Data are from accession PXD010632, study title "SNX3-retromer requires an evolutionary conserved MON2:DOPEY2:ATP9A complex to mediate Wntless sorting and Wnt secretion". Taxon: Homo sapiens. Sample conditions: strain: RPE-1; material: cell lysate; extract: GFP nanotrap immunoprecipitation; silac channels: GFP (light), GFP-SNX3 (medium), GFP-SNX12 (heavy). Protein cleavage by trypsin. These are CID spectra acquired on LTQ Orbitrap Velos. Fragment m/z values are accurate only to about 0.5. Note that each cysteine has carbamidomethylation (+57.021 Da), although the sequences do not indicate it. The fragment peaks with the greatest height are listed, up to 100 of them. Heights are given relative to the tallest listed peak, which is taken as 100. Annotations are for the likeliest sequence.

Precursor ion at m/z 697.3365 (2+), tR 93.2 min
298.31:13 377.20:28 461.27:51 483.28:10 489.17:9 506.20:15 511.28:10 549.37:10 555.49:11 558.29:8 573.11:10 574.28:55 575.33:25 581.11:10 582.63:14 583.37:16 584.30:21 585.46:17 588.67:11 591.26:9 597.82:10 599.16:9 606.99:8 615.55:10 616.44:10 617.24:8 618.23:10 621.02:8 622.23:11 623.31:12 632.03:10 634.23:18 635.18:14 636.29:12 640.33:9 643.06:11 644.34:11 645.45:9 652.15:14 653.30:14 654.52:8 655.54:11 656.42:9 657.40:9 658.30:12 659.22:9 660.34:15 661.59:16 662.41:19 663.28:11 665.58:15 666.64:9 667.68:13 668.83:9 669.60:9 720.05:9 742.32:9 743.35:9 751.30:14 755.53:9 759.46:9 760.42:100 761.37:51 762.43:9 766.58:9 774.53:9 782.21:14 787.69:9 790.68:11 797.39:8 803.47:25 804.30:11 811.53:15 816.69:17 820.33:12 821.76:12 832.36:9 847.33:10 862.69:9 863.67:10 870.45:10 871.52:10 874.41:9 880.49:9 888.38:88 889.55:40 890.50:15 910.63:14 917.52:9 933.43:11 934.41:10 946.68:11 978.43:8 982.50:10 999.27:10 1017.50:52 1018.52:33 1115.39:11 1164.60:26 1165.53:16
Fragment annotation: 298.31 = y2+ | 461.27 = y3+ | 574.28 = y4+ | 760.42 = y6+ | 888.38 = y7+ | 1017.50 = y8+ | 1164.60 = y9+ | 377.20 = b3+ | 506.20 = b4+ | 634.23 = b5+ | 820.33 = b7+ | 933.43 = b8+ | 870.45 = y7-H2O+ | 489.17 = b4-NH3+ | 575.33 = y4+ 13C | 761.37 = y6+ 13C | 889.55 = y7+ 13C | 1018.52 = y8+ 13C | 1165.53 = y9+ 13C
Best candidate: NDFEQGELYLR[Label:13C(6)15N(4)]
Assignment confidence: confident, 99%
Modifications: a heavy SILAC label on R11 | Calculated monoisotopic mass: 1392.6549 Da | Precursor error: +2.5 ppm | Explained intensity: 42% | Bonds covered: 7 of 10 | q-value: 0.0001 | Organism: Homo sapiens | Order not shown by the fragments: N1-D2, G6-E7, L10-R11